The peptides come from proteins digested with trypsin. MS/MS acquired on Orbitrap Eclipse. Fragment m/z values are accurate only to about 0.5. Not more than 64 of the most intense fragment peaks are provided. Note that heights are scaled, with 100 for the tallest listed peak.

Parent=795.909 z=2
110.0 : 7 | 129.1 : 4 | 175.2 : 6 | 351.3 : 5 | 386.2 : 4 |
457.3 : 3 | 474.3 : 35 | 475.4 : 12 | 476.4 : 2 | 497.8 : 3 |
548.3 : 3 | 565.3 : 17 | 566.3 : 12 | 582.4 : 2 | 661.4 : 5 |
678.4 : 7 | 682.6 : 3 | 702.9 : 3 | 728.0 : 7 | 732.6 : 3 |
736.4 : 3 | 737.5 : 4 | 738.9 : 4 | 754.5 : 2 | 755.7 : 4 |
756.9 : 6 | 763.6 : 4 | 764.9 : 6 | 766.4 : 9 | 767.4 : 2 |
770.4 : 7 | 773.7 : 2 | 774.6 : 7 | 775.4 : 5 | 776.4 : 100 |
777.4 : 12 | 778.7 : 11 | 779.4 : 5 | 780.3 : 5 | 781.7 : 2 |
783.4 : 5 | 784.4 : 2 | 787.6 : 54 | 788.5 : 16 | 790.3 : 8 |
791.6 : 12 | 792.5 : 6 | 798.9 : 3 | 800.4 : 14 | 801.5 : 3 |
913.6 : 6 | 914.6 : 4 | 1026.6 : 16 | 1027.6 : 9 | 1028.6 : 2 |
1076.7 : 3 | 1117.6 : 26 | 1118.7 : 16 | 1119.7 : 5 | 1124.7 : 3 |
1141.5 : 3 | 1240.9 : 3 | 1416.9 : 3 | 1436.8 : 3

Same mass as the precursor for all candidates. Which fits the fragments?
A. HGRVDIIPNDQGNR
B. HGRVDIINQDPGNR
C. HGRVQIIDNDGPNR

A fits best. Matched b and y ions: 15 for A, 12 for B and 7 for C.

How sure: confident, 99%
Labelled peaks: y4 (474.3), b10 (1117.6), b5 (565.3), b10 isotope (1118.7), y9 (1026.6), y7 (800.4), y4 isotope (475.4), b7 (791.6), y9 isotope (1027.6), b7-NH3 (774.6), b6 (678.4), b7 isotope (792.5), y1 (175.2), y8 (913.6), y7-NH3 (783.4), b6-NH3 (661.4), b3 (351.3), y8 isotope (914.6), y7 isotope (801.5), y13-NH3 (1436.8), b5-NH3 (548.3), b13 (1416.9), y10-NH3 (1124.7), y7-NH3 isotope (784.4)